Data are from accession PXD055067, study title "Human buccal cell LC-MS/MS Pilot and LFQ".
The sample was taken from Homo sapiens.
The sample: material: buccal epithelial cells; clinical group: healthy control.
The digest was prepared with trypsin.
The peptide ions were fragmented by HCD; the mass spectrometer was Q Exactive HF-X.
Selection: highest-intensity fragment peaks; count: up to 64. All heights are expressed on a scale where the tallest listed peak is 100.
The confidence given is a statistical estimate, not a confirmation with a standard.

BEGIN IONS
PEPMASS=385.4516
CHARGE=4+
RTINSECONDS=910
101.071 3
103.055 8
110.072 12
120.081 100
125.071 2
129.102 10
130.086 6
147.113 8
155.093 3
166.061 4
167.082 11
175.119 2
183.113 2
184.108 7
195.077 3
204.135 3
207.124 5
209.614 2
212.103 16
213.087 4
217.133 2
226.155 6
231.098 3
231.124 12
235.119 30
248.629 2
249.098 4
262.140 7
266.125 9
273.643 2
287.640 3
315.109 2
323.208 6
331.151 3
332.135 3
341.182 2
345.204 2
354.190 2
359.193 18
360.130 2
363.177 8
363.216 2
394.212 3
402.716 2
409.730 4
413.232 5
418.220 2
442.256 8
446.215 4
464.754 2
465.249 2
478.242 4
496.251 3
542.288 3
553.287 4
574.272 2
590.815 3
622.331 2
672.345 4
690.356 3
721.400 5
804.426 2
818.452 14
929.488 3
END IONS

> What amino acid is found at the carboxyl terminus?
K, lysine.

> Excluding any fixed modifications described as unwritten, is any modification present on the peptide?
None to report.

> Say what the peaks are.
imm Q at 101.071, imm H at 110.072, imm F at 120.081, y1-H2O at 129.102, y1-NH3 at 130.086, y1 at 147.113, int(PN-CO) at 184.108, int(PH-CO) at 207.124, int(PN) at 212.103, int(PD) at 213.087, a2 at 217.133, int(PK) at 226.155, int(PH) at 235.119, y4 2+ at 248.629, y2 at 262.140, int(HQ) at 266.125, int(PPK) at 323.208, y3-H2O at 341.182, y3 at 359.193, int(PHQ) at 363.177, int(PKH) at 363.216, y7 2+ at 409.730, int(PNPH) at 446.215, y8-H2O 2+ at 464.754, y8-NH3 2+ at 465.249, y4-H2O at 478.242, y4 at 496.251, y9 2+ at 542.288, int(PNPHQ) at 574.272, int(PPKHPD) at 672.345, y6 at 721.400, y7 at 818.452, y8-NH3 at 929.488

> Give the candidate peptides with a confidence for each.
FPNPHQPPKHPDK 99%

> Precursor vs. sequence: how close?
Referenced to the computed m/z of 385.4520, the error is -1.1 ppm.